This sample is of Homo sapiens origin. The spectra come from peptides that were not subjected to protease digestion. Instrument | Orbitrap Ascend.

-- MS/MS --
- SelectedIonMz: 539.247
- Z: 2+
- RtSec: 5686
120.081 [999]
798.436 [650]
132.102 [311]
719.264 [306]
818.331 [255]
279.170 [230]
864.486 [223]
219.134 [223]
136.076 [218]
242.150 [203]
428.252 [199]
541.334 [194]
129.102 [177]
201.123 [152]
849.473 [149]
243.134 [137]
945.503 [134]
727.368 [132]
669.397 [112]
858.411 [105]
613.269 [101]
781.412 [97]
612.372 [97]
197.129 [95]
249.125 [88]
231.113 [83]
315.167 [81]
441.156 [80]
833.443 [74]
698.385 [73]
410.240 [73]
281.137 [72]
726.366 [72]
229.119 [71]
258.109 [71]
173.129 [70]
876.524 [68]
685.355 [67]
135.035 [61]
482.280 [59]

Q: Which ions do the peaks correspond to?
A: y1 132.10 | b4 441.16 | b6 719.26 | b7 818.33 | y2-H2O 242.15 | y2-NH3 243.13 | imm(F) 120.08

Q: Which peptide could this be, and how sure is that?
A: GDHMMFVQL - 0.99

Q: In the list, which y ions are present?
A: y1.

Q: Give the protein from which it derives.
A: Midnolin (MIDN, Q504T8), residues 146 to 154.

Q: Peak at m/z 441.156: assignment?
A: The identity of the m/z 441.156 peak is b4: the first 4 residues (GDHM), charge 1+.